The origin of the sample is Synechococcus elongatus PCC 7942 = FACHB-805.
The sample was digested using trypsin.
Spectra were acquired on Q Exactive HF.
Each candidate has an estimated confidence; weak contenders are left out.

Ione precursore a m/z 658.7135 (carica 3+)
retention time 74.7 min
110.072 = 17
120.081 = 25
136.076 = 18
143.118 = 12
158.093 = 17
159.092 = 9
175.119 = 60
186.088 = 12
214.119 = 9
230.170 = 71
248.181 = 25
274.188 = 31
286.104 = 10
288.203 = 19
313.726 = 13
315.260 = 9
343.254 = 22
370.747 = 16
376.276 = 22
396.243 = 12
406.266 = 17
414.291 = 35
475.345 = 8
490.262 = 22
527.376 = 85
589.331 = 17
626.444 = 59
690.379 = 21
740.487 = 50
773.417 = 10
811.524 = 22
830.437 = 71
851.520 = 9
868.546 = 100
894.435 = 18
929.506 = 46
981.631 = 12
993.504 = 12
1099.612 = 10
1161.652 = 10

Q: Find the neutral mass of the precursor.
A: 1973.119 Da, found by subtracting 1.00728 from the m/z and multiplying the difference by 3.

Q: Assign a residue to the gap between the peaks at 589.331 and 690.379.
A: Observed 101.048, residue mass 101.048, matched to threonine (T).

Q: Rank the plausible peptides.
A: [+229.1629]-IALVNAGIVGM[+15.9949]TVSEVR 99%

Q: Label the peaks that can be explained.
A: {"y1-NH3": 158.093, "y1": 175.119, "internal-NA": 186.088, "internal-VN": 214.119, "whole tag": 230.170, "y2": 274.188, "a1": 315.260, "b1": 343.254, "b2": 414.291, "y4": 490.262, "b3": 527.376, "y5": 589.331, "b4": 626.444, "y6": 690.379, "b5": 740.487, "y7-CH4SO": 773.417, "b6": 811.524, "y8-CH4SO": 830.437, "b7-NH3": 851.520, "b7": 868.546, "y8": 894.435, "y9-CH4SO": 929.506, "b8": 981.631, "y9": 993.504, "y11-CH4SO": 1099.612}

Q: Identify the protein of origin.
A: Nitrogen regulatory protein P-II (glnB, P0A3F4), residues 18 to 34.

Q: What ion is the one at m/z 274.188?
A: m/z 274.188 = y2; the last 2 residues (VR), charge 1+.